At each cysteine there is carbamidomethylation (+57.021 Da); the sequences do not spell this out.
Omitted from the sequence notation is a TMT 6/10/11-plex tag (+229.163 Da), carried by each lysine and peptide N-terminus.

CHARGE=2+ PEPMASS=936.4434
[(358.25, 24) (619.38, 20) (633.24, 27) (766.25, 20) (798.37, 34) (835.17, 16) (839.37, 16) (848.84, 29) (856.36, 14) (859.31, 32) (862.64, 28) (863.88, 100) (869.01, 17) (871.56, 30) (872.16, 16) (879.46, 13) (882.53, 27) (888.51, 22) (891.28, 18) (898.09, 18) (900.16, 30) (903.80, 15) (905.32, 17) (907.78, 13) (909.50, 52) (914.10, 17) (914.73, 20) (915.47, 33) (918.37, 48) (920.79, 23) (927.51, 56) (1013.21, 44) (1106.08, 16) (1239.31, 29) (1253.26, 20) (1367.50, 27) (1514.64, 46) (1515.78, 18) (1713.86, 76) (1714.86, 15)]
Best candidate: QFNFCSPETVREE, probability 0.99
Chemical formula: C78[13C]4H123N20[15N]O27S
Bond coverage: 7 of 12
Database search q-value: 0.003
Taxon: Homo sapiens
Observed mass: 1870.872 Da
Cleavage: one end was not made by the enzyme
Annotation:
| m/z | ion |
|---|---|
| 358.25 | b1+ |
| 619.38 | b3+ |
| 633.24 | y5+ |
| 766.25 | b4+ |
| 798.37 | b11++ |
| 859.31 | y7+ |
| 909.50 | b5-NH3+ |
| 927.51 | precursor-H2O++ |
| 1013.21 | b6+ |
| 1239.31 | b8+ |
| 1253.26 | y10+ |
| 1367.50 | y11+ |
| 1514.64 | y12+ |
| 1515.78 | y12+ iso1 |

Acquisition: In terms of species, the sample is from Homo sapiens. The proteins had been digested by trypsin. Instrument = Orbitrap Fusion; fragmentation = CID. MS2 resolution: low (0.5 m/z tolerance).